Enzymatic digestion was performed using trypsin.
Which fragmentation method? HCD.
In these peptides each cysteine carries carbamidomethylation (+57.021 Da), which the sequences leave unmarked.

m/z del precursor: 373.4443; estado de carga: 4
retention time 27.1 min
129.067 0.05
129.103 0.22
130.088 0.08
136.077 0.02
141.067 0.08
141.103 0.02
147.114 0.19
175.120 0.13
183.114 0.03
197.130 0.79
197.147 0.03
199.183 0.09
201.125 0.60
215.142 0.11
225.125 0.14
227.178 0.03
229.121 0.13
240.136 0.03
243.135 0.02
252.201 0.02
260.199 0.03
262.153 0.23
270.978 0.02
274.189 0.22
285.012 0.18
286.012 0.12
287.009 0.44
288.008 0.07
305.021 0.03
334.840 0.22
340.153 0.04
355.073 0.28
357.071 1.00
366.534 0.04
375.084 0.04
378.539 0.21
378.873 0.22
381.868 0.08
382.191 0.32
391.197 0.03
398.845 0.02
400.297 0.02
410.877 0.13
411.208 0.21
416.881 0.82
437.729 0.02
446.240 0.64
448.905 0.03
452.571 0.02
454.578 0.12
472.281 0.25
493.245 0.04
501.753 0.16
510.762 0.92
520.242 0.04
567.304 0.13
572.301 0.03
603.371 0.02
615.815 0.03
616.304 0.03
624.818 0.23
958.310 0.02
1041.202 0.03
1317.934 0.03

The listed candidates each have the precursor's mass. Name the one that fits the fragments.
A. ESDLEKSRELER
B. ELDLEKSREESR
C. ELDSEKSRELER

Selected: B, ELDLEKSREESR. Counting the matched b and y ions gives 2 for A, 13 for B and 7 for C.

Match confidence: 0.99
Explained peaks: 175.12 y1+ | 201.13 int. LD-CO | 215.14 a2+ | 225.13 b2-H2O+ | 229.12 int. LD | 243.14 b2+ | 262.15 y2+ | 340.15 b3-H2O+ | 378.54 y9+++ | 378.87 y9+++ 13C | 382.19 y6++ | 391.20 y3+ | 416.88 y10+++ | 437.73 y7-NH3++ | 446.24 y7++ | 454.58 y11+++ | 501.75 y8-H2O++ | 510.76 y8++ | 520.24 y4+ | 567.30 y9++ | 615.82 y10-H2O++ | 616.30 y10-NH3++ | 624.82 y10++